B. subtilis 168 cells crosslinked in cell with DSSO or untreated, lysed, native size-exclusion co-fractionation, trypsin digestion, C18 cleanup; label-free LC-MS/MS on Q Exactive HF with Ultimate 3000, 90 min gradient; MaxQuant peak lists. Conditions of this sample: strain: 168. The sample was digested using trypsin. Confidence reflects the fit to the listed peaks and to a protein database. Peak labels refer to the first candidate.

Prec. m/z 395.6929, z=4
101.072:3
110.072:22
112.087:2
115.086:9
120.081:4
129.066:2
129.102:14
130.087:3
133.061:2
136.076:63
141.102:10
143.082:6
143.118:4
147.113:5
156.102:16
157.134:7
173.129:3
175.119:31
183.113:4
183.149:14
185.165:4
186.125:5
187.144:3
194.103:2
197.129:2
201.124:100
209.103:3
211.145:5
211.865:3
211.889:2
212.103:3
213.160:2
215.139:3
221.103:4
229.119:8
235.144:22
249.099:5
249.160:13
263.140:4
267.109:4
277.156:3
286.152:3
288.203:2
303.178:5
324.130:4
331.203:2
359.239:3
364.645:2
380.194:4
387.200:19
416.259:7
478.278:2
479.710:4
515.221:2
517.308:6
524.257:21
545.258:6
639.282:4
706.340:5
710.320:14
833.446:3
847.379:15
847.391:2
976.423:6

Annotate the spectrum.
175.119,y1 +R
387.200,y3 +PD
194.103,y3²⁺
524.257,y4 +H
639.282,y5 +D
710.320,y6 +A
847.379,y7 +H
976.423,y8 +E
545.258,y9²⁺ +I
229.119,b2 +DI
479.710,y8-H2O²⁺
201.124,a2
185.165,int. IV-CO
209.103,int. HA
213.160,int. IV
235.144,int. VY-CO
249.099,int. EH-H2O
249.160,int. YI-CO
263.140,int. VY
267.109,int. EH
277.156,int. YI
324.130,int. HAD
380.194,int. IEH
110.072,Imm-H
112.087,Imm-R-NH3
136.076,Imm-Y

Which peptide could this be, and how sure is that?
1. DIVYIEHADHPDR	very high, 99%

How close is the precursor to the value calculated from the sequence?
With a calculated m/z of 395.6929, the error comes to -0.1 ppm.

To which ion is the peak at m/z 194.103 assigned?
The identity of the m/z 194.103 peak is y3²⁺: the last 3 residues (PDR), charge 2+.

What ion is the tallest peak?
m/z 201.124 is due to a2, that is, the first 2 residues (DI), charge 1+, minus CO.

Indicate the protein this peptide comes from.
Isoleucine--tRNA ligase (ileS, Q45477), residues 725 to 737.